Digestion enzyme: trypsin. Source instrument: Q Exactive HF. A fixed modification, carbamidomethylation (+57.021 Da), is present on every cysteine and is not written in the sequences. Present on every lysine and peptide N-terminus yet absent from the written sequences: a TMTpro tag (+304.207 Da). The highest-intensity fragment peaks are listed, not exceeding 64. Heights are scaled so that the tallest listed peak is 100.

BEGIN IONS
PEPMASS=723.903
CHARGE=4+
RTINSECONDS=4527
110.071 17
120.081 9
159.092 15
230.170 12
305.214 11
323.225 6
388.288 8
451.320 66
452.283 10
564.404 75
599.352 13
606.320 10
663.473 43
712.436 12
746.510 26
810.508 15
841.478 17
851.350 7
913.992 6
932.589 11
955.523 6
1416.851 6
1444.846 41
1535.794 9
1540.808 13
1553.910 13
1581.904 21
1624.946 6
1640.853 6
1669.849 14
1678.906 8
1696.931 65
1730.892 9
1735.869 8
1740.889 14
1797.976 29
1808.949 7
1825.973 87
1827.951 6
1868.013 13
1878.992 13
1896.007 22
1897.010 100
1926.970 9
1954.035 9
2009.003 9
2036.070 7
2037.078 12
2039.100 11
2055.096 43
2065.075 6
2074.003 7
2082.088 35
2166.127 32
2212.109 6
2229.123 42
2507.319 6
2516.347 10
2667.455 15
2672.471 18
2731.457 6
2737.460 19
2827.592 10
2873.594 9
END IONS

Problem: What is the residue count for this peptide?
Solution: Its length is 16 residues.

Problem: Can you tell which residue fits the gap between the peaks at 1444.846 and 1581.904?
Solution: A difference of 137.058 is observed; it matches histidine (H), residue mass 137.059.

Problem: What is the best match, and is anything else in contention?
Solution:
1) FFLENGKHDEAWM[Oxidation]VLK, probability 99%

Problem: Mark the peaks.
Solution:
1897.010 → b11
1825.973 → b10
564.404 → y2
451.320 → y1
1696.931 → b9
663.473 → y3
1444.846 → b7
2166.127 → b13-CH4SO
1797.976 → a10
746.510 → y4-CH4SO
1581.904 → b8
110.071 → imm. H
841.478 → b4
810.508 → y4
159.092 → imm. W
1878.992 → b11-H2O
599.352 → b2
1553.910 → a8
712.436 → b3
932.589 → y5-CH4SO
305.214 → intact tag
452.283 → b1
120.081 → imm. F
1678.906 → b9-H2O
1808.949 → b10-NH3
955.523 → b5
2212.109 → b13-H2O
1416.851 → a7
2065.075 → b12-H2O

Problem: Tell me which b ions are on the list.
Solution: b1, b2, b3, b4, b5, b7, b8, b9, b10 and b11.

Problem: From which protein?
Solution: Synaptic vesicle glycoprotein 2A (Sv2a, Q02563), residues 360 to 375.

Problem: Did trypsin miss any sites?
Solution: 1 missed, following K7.